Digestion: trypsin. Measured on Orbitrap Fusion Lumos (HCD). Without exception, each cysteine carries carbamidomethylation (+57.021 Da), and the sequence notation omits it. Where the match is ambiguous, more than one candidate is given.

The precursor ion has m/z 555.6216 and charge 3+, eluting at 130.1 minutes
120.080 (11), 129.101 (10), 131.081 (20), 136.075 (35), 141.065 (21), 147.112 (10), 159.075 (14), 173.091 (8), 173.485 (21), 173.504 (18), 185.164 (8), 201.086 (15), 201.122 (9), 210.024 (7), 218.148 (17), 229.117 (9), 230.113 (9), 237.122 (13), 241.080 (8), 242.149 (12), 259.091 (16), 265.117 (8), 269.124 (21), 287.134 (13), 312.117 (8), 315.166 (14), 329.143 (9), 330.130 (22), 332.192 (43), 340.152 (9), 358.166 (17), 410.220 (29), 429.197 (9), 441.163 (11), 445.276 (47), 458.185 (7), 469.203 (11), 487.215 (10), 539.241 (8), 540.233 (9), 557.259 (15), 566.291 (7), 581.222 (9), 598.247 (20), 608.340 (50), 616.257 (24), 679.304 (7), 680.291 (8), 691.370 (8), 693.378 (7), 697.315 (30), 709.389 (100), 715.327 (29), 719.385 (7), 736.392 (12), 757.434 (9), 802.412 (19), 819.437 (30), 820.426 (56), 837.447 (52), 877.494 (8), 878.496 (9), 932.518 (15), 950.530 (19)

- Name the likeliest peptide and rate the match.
  - GTQAEEVLQTYLNAK (confident)

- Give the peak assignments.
  129.101 (y(1)-18), 131.081 (a(2)), 136.075 (immonium Y), 141.065 (b(2)-18), 147.112 (y(1)), 159.075 (b(2)), 173.091 (int AE-28), 201.086 (int AE), 201.122 (y(2)-17), 218.148 (y(2)), 229.117 (int EV), 230.113 (int TQ), 237.122 (int TY-28), 241.080 (int EE-18), 242.149 (int LQ), 259.091 (int EE), 265.117 (int TY), 269.124 (b(3)-18), 287.134 (b(3)), 312.117 (int AEE-18), 315.166 (y(3)-17), 329.143 (int QAE), 330.130 (int AEE), 332.192 (y(3)), 410.220 (y(7)-18^2+), 429.197 (int AEEV), 445.276 (y(4)), 458.185 (int QAEE), 469.203 (b(5)-18), 487.215 (b(5)), 598.247 (b(6)-18), 608.340 (y(5)), 616.257 (b(6)), 691.370 (y(6)-18), 697.315 (b(7)-18), 709.389 (y(6)), 715.327 (b(7)), 819.437 (y(7)-18), 820.426 (y(7)-17), 837.447 (y(7)), 932.518 (y(8)-18), 950.530 (y(8))

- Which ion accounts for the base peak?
  m/z 709.389, ion y(6), the last 6 residues (TYLNAK), charge 1+.

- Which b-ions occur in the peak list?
  b2, b3, b5, b6 and b7.

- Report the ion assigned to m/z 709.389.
  For m/z 709.389, the assignment is y(6): the last 6 residues (TYLNAK), charge 1+.